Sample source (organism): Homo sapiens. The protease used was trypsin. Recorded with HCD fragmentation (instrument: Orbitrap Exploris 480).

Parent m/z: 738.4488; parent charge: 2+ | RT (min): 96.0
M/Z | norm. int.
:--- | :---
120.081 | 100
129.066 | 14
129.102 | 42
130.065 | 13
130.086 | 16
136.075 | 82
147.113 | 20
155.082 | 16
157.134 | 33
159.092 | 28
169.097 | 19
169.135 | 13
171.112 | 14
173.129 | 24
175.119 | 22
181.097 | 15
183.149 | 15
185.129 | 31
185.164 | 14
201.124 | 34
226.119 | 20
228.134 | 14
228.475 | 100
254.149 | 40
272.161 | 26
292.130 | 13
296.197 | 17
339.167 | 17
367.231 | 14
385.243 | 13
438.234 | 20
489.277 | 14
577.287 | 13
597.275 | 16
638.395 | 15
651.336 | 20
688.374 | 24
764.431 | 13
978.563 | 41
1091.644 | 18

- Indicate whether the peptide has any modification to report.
  Nope.

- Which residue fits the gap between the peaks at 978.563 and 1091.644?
  A residue mass of 113.084, that of leucine or isoleucine (L/I), matches the observed gap of 113.081.

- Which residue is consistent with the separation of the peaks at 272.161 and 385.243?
  The spacing comes out at 113.082. That corresponds to leucine or isoleucine (L/I), residue mass 113.084.

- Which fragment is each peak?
  147.113  y1 +K
438.234  y3 +YQ
651.336  y5 +NV
764.431  y6 +L
978.563  y8 +TL
1091.644  y9 +L
185.129  b2 +AL
272.161  b3 +S
385.243  b4 +L
129.102  y1-H2O
130.086  y1-NH3
254.149  b3-H2O
367.231  b4-H2O
157.134  a2
136.075  imm Y

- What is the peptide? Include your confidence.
  ALSLLTLLNVYQK (prob. 99%)

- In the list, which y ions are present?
  y1, y3, y5, y6, y8 and y9.

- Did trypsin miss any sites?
  None were missed.